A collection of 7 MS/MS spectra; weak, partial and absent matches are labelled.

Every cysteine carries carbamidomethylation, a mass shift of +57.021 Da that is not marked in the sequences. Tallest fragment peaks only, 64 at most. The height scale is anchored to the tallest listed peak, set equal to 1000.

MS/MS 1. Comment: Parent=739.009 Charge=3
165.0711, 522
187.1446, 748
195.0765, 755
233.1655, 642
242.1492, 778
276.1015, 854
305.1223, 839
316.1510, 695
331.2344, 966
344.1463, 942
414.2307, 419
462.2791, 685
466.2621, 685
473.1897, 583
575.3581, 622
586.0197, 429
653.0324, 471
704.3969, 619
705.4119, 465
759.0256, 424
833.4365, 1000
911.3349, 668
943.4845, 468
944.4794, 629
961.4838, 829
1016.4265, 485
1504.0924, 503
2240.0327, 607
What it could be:
1. [+27.9949]-SDLEM[+15.9949]QYETLQEELMALK	80%
2. S[+27.9949]DLEM[+15.9949]QYETLQEELMALK	5%
The site of the modification is ambiguous.
What each peak is for the first candidate: 242.1492 is internal-LQ; 276.1015 is internal-M[+15.9949]Q; 316.1510 is a3+; 331.2344 is y3+; 344.1463 is b3+; 462.2791 is y4+; 473.1897 is b4+; 575.3581 is y5+; 704.3969 is y6+; 833.4365 is y7+; 911.3349 is b7+; 943.4845 is y8-H2O+; 944.4794 is y8-NH3+; 961.4838 is y8+

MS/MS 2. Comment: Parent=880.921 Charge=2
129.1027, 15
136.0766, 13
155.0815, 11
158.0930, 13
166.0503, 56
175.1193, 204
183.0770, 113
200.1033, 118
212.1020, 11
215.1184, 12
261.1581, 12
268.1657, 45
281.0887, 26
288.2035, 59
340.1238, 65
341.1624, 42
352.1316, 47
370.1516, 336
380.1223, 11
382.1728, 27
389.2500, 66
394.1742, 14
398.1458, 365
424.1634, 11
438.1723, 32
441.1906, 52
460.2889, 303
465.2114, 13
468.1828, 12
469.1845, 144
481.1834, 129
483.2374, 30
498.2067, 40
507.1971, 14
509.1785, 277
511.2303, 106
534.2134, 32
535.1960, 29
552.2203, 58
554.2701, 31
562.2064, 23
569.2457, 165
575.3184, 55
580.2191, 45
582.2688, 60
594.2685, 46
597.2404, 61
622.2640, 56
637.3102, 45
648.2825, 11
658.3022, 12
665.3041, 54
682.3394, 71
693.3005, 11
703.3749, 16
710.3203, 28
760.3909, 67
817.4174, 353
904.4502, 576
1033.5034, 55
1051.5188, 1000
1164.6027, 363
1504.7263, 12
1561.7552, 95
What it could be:
1. AQGD[-18.0106]GWIFSGGQDATIR	85%
What each peak is: 158.0930 is y1-NH3+; 175.1193 is y1+; 183.0770 is b2-NH3+; 200.1033 is b2+; 261.1581 is internal-IF; 288.2035 is y2+; 340.1238 is internal-QGD[-18.0106]G; 389.2500 is y3+; 398.1458 is internal-GD[-18.0106]GW; 460.2889 is y4+; 569.2457 is a6+; 575.3184 is y5+; 580.2191 is b6-NH3+; 597.2404 is b6+; 693.3005 is b7-NH3+; 703.3749 is y6+; 710.3203 is b7+; 760.3909 is y7+; 817.4174 is y8+; 904.4502 is y9+; 1033.5034 is y10-H2O+; 1051.5188 is y10+; 1164.6027 is y11+; 1504.7263 is y14+; 1561.7552 is y15+

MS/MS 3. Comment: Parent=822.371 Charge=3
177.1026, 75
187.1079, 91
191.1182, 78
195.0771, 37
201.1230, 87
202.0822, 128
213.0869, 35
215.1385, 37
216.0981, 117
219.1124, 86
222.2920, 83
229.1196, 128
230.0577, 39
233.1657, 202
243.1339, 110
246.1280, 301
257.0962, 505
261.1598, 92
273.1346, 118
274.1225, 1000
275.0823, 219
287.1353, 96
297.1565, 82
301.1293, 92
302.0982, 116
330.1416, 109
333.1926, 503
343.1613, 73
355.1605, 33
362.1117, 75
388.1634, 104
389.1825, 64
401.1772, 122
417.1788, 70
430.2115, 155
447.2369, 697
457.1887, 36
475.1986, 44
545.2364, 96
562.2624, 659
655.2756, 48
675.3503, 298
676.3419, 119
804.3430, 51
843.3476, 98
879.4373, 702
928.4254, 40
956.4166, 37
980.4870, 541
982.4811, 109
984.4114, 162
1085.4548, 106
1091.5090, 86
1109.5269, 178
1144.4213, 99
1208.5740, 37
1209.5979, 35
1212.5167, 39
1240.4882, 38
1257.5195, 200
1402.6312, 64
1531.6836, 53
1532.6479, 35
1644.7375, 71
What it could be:
1. LCNSQAFIEGDVETGFIDNWK with a sodium ion in place of a proton (+21.982 Da); the site is not settled	90%
What each peak is: 191.1182 is internal-AF-CO; 201.1230 is internal-VE-CO; 202.0822 is internal-NS; 216.0981 is internal-SQ; 219.1124 is internal-AF; 229.1196 is internal-VE; 233.1657 is internal-FI-CO; 246.1280 is a2+; 261.1598 is internal-FI; 273.1346 is internal-NW-CO; 274.1225 is b2+; 275.0823 is internal-CN; 287.1353 is internal-SQA; 301.1293 is internal-NW; 330.1416 is internal-NSQ; 333.1926 is y2+; 343.1613 is internal-IDN; 362.1117 is internal-CNS; 388.1634 is b3+; 401.1772 is internal-NSQA; 430.2115 is y3-NH3+; 447.2369 is y3+; 457.1887 is b4-H2O+; 475.1986 is b4+; 545.2364 is y4-NH3+; 562.2624 is y4+; 675.3503 is y5+; 804.3430 is b7-NH3+; 879.4373 is y7+; 980.4870 is y8+; 1091.5090 is y9-H2O+; 1109.5269 is y9+; 1240.4882 is b11-NH3+; 1257.5195 is b11+; 1531.6836 is y13+; 1644.7375 is y14+

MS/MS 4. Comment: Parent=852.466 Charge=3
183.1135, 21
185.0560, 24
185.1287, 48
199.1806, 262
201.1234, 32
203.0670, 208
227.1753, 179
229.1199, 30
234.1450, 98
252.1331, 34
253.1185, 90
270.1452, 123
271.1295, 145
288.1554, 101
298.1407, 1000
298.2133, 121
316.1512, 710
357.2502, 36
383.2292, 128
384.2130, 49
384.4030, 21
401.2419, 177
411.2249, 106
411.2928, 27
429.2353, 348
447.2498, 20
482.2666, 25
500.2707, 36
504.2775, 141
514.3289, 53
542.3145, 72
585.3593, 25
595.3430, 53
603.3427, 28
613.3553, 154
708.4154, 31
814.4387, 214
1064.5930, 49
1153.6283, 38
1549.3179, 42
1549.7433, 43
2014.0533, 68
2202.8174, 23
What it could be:
1. N[+0.9840]SLILAILDEYRPNKPNVGNVSK	99%
What each peak is: 183.1135 is internal-SL-H2O; 185.0560 is b2-H2O+; 185.1287 is internal-LA; 199.1806 is internal-LI-CO; 201.1234 is internal-SL; 203.0670 is b2+; 227.1753 is internal-LI; 229.1199 is internal-LD; 234.1450 is y2+; 288.1554 is a3+; 298.1407 is b3-H2O+; 298.2133 is internal-ILA; 316.1512 is b3+; 401.2419 is a4+; 411.2249 is b4-H2O+; 411.2928 is internal-LILA; 429.2353 is b4+; 447.2498 is y4+; 504.2775 is y5+; 542.3145 is b5+; 585.3593 is a6+; 595.3430 is b6-H2O+; 603.3427 is y6+; 613.3553 is b6+; 708.4154 is b7-H2O+; 814.4387 is y8+; 1153.6283 is y11+; 2014.0533 is y18+

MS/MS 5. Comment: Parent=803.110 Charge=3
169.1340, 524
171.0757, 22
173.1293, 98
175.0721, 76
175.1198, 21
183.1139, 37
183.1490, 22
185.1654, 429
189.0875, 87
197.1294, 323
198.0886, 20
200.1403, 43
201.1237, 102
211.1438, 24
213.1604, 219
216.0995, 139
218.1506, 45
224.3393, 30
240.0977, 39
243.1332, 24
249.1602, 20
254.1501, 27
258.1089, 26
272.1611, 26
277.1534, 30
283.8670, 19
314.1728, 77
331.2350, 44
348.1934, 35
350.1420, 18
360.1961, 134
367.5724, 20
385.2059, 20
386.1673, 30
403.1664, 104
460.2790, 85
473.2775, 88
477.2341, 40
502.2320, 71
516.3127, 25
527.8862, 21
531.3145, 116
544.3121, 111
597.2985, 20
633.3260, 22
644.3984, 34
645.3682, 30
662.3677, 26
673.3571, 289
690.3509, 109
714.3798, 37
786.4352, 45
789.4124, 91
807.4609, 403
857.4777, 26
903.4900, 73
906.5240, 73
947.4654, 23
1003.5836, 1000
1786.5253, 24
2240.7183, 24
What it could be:
1. VLN[+0.9840]GFTVGITSSQVPVYLAEIAK	95%
What each peak is: 169.1340 is internal-VP-CO; 171.0757 is internal-TS-H2O; 175.0721 is internal-SS; 185.1654 is a2+; 189.0875 is internal-TS; 197.1294 is internal-VP; 198.0886 is internal-SQ-H2O; 200.1403 is y2-H2O+; 201.1237 is y2-NH3+; 213.1604 is b2+; 216.0995 is internal-SQ; 218.1506 is y2+; 243.1332 is internal-EI; 249.1602 is internal-YL-CO; 254.1501 is internal-GIT-H2O; 272.1611 is internal-GIT; 277.1534 is internal-YL; 314.1728 is internal-LAE; 331.2350 is y3+; 348.1934 is internal-FTV; 385.2059 is b4+; 460.2790 is y4+; 473.2775 is internal-PVYL; 477.2341 is internal-YLAE; 531.3145 is y5+; 544.3121 is internal-PVYLA; 633.3260 is b6+; 644.3984 is y6+; 673.3571 is internal-PVYLAE; 714.3798 is b7-H2O+; 789.4124 is b8+; 807.4609 is y7+; 906.5240 is y8+; 1003.5836 is y9+

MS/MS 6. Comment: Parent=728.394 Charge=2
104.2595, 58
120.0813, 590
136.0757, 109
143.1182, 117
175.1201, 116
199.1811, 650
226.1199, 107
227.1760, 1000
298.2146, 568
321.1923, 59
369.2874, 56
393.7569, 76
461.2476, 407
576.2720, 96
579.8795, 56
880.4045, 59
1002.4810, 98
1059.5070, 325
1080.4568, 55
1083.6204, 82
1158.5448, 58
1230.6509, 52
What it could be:
1. LLAVGPLSEN[+0.9840]TGQR	98%
What each peak is: 175.1201 is y1+; 199.1811 is a2+; 227.1760 is b2+; 298.2146 is b3+; 461.2476 is y4+; 576.2720 is y5+; 1002.4810 is y9+; 1059.5070 is y10+

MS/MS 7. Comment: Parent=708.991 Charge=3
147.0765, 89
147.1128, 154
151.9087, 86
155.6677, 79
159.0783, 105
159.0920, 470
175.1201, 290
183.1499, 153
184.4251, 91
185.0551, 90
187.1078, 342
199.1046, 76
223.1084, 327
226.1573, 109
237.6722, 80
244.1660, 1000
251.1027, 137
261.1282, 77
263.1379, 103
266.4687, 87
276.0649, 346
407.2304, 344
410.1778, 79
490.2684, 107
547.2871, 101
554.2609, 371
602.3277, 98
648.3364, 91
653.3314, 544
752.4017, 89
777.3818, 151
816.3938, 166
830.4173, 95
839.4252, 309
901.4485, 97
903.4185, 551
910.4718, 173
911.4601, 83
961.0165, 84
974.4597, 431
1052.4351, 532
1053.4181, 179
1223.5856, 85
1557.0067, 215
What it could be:
1. [+27.9949]-KFGSVTECDVASYVM[+15.9949]YPK	75%
2. KFGS[+27.9949]VTECDVASYVM[+15.9949]YPK	10%
The site of the modification is ambiguous.
What each peak is for the first candidate: 147.1128 is y1+; 159.0783 is internal-AS; 187.1078 is internal-SV; 223.1084 is internal-SY-CO; 244.1660 is y2+; 251.1027 is internal-SY; 263.1379 is internal-YV; 276.0649 is internal-CD; 407.2304 is y3+; 490.2684 is y4-CH4SO+; 547.2871 is b5+; 554.2609 is y4+; 648.3364 is b6+; 653.3314 is y5+; 752.4017 is y6-CH4SO+; 777.3818 is b7+; 816.3938 is y6+; 839.4252 is y7-CH4SO+; 903.4185 is y7+; 910.4718 is y8-CH4SO+; 974.4597 is y8+; 1052.4351 is b9+

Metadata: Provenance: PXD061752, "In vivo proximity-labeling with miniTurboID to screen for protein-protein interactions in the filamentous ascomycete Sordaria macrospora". The specimen is from Sordaria macrospora. The peptides result from digestion with trypsin. The measurements were made on Q Exactive HF. Processing: isotope clusters collapsed and converted to charge 1; other peaks left as measured.